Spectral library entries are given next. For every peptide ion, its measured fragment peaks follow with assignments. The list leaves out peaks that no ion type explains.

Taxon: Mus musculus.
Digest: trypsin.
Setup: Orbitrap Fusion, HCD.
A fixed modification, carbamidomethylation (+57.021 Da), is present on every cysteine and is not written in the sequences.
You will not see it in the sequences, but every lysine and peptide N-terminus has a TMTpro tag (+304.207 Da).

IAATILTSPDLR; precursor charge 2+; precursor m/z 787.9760
(175.12 14%) y1+ / (288.20 100%) y2+ / (305.22 18%) cleaved tag / (390.30 14%) a1+ / (418.30 22%) b1+
(483.26 6%) y4-NH3+ / (489.34 13%) b2+ / (500.29 7%) y4+ / (560.37 13%) b3+ / (661.42 18%) b4+
(688.37 6%) y6+ / (756.49 10%) b5-H2O+ / (774.51 14%) b5+ / (801.45 6%) y7+ / (887.59 14%) b6+
(914.53 8%) y8+ / (988.63 8%) b7+ / (1015.58 7%) y9+ / (1086.61 11%) y10+ / (1157.65 37%) y11+
(1287.74 8%) b10+
Conf.: 0.99

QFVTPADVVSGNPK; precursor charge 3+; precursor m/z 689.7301
(120.08 8%) Imm-F / (187.11 6%) int(VS) / (274.69 20%) y2++ / (284.13 63%) int(PAD) / (305.22 15%) cleaved tag
(383.19 10%) int(PADV) / (385.17 15%) int(TPAD) / (433.27 16%) b1+ / (451.32 38%) y1+ / (548.38 91%) y2+
(580.34 24%) b2+ / (651.42 6%) a3+ / (662.42 5%) y3+ / (679.41 44%) b3+ / (719.44 12%) y4+
(762.45 12%) b4-H2O+ / (780.46 100%) b4+ / (789.44 6%) y5-NH3+ / (806.47 21%) y5+ / (888.51 5%) y6-NH3+
(905.54 5%) y6+ / (948.55 6%) b6+ / (1063.58 50%) b7+ / (1162.65 15%) b8+
Conf.: 0.99